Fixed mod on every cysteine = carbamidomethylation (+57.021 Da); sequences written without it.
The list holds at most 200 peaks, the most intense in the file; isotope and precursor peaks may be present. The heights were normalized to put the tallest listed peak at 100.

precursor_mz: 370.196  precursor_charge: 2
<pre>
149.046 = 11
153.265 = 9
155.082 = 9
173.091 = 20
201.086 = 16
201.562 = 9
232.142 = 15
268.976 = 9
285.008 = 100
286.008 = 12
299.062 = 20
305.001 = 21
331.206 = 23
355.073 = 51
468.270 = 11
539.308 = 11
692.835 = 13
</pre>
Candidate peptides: {"AEAHVGR": "near certain, 99%"}
Elemental formula: C30H50N12O10 | Matched intensity: 27% | Protein: Probable cytochrome c oxidase subunit 1 (ctaD, P9WP71) | Residues: 556-562 | Residues the ladder does not order: A1-E2, G6-R7
Assigned peaks:
173.09: a2
201.09: b2
232.14: y2
331.21: y3
468.27: y4
539.31: y5

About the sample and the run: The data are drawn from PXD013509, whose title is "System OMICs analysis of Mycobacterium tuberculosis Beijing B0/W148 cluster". The biological material was derived from Mycobacterium tuberculosis. Sample details: material: cells; medium: Middlebrook 7H9 with OADC; extract: whole-cell lysate, in-gel trypsin digest. The protein sample was treated with trypsin for digestion. Instrument = Q Exactive.